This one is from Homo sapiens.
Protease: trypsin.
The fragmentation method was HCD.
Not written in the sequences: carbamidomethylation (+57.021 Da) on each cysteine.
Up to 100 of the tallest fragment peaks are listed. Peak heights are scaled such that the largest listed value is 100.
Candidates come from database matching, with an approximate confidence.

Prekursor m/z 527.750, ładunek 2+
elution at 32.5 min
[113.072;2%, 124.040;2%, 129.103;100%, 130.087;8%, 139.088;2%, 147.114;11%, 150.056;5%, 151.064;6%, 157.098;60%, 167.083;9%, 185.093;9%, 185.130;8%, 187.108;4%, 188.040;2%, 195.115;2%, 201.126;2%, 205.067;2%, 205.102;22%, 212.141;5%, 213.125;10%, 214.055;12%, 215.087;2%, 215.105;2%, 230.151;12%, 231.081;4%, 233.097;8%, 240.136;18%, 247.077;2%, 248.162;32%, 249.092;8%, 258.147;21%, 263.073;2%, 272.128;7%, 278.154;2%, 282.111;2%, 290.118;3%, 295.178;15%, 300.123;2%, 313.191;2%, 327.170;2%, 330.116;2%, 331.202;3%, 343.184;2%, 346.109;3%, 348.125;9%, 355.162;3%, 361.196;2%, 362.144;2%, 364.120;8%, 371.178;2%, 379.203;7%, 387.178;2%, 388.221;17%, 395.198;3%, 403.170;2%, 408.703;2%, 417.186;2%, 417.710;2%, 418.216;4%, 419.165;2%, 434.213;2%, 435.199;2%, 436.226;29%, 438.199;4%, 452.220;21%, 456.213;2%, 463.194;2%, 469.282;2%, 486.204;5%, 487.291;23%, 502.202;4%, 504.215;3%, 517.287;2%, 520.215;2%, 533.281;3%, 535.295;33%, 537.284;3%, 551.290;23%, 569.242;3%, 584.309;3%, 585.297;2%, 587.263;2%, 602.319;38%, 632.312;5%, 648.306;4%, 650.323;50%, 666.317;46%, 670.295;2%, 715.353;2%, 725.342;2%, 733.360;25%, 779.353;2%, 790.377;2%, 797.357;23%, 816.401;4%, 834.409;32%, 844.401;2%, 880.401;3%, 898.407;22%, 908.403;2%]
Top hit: GVTMDVGM(ox)TK
Certainty: 85%
Other candidates: GVTM(ox)DVGMTK 10%
PTMs: oxidation on M8
Formula: C42H75N11O16S2
Intensity explained: 68%
Backbone bonds with an ion: 8 of 9
From protein: HBS1-like protein (HBS1L, Q9Y450)
Order not fixed by the main ion series: G1-V2
Fragment assignments for the first candidate:
147.11 → y1+ +K
248.16 → y2+ +T
395.20 → y3+ +M(ox)
452.22 → y4+ +G
551.29 → y5+ +V
666.32 → y6+ +D
797.36 → y7+ +M
898.41 → y8+ +T
157.10 → b2+ +GV
258.15 → b3+ +T
504.22 → b5+ +MD
130.09 → y1-NH3+
331.20 → y3-CH4SO+
388.22 → y4-CH4SO+
434.21 → y4-H2O+
435.20 → y4-NH3+
487.29 → y5-CH4SO+
533.28 → y5-H2O+
602.32 → y6-CH4SO+
648.31 → y6-H2O+
733.36 → y7-CH4SO+
779.35 → y7-H2O+
834.41 → y8-CH4SO+
880.40 → y8-H2O+
139.09 → b2-H2O+
240.14 → b3-H2O+
371.18 → b4-H2O+
486.20 → b5-H2O+
129.10 → a2+
230.15 → a3+
187.11 → int DV-CO
201.13 → int VT
205.07 → int GM(ox)
205.10 → int TM-CO
215.09 → int TM-H2O
215.11 → int DV
231.08 → int M(ox)T-H2O
233.10 → int TM
247.08 → int MD
249.09 → int M(ox)T
272.13 → int DVG
330.12 → int TMD-H2O
348.13 → int TMD
403.17 → int MDVG
419.17 → int DVGM(ox)